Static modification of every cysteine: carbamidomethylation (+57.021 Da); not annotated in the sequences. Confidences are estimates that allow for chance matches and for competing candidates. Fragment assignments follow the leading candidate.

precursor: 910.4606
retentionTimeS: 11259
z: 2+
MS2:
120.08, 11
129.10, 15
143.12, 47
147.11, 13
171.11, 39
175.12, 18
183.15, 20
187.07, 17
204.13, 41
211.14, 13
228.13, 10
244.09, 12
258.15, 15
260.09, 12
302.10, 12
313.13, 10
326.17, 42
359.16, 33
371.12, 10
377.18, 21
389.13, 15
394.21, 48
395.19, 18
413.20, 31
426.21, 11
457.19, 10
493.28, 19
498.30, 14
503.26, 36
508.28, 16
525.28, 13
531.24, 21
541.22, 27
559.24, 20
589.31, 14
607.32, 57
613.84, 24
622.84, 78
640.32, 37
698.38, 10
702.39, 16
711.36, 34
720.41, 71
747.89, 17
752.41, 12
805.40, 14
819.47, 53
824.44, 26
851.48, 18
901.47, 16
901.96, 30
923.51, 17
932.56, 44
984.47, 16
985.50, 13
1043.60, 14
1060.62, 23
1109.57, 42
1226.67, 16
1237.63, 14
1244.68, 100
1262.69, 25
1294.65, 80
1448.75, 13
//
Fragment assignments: y(1)+ +R = 175.12, y(5)+ = 503.26, y(6)+ +H = 640.32, y(8)+ +LA = 824.44, y(9)+ +V = 923.51, y(12)+ +QGE = 1237.63, y(13)+ +G = 1294.65, y(15)++ +SI = 747.89, y(16)++ +D = 805.40, b(2)+ +PL = 211.14, b(3)+ +D = 326.17, b(4)+ +S = 413.20, b(7)+ +IGQ = 711.36, b(11)+ = 1109.57, b(4)-H2O+ = 395.19, b(5)-H2O+ = 508.28, a(2)+ = 183.15, parent-H2O++ = 901.47, parent-NH3++ = 901.96, internal SIG = 258.15
First choice: PLDSIGQGEVLAHGSPSR
Assignment confidence: very likely, 90%
Elemental formula: C77H126N24O27 | Calculated mass: 1818.9224 Da | Precursor error: -8.7 ppm | Bonds covered: 12 of 17 | Observed mass: 1818.907 Da | Peptide ends: one end was not made by the enzyme

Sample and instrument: organism=Homo sapiens. Sample conditions: run type: pooled QC; method: Q Exactive HF-X, label-free data-dependent acquisition, unfractionated. Protein cleavage by trypsin. Peptide fragmentation: HCD.